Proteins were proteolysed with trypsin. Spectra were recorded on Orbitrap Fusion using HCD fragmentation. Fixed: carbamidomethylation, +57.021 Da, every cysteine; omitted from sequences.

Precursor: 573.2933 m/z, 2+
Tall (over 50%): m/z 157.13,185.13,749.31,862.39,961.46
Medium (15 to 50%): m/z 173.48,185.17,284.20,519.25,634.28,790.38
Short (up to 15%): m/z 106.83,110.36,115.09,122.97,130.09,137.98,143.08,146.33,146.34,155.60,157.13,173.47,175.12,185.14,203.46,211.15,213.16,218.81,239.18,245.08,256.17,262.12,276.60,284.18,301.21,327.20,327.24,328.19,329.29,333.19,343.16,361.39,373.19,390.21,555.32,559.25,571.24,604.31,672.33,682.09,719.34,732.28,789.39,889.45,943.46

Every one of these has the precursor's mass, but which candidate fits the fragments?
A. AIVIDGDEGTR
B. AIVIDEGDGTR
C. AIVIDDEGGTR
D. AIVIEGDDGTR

Option C. Count the b and y ions that match: 8 for A, 8 for B, 10 for C and 7 for D.

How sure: very strong, 99%
Identified fragments: 157.13 a2, 175.12 y1, 185.13 b2, 185.17 internal IV-CO, 213.16 internal IV, 245.08 internal DE, 284.20 b3, 328.19 internal VID, 333.19 y3, 373.19 y4-NH3, 390.21 y4, 519.25 y5, 634.28 y6, 732.28 y7-NH3, 749.31 y7, 862.39 y8, 943.46 y9-H2O, 961.46 y9